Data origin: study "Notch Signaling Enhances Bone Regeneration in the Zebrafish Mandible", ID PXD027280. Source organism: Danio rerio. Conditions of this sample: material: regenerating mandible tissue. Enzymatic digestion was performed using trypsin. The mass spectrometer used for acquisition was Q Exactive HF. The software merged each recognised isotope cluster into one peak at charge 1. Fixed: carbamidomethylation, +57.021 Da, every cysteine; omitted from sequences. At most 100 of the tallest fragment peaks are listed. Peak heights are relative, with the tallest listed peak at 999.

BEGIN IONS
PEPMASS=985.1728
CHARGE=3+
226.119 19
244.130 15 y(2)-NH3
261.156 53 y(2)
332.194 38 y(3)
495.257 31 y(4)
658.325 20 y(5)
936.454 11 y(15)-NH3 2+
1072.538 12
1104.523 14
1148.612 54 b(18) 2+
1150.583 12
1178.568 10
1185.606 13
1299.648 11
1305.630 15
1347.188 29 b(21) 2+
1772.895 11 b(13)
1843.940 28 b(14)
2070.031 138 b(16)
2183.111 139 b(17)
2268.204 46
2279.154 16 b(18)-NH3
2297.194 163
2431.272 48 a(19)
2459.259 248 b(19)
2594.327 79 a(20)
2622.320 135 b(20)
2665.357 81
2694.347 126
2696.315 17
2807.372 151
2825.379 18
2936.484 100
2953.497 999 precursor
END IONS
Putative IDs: {"YLYEIARRHPYFYAPELLYYANK": 0.90}
PTMs: none; Calculated monoisotopic mass: 2952.4963 Da; Precursor error: +0.1 ppm; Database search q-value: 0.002; Protein match: Albumin (ALB, P02769); Position in protein: 161-183; Neutral mass: 2952.497 Da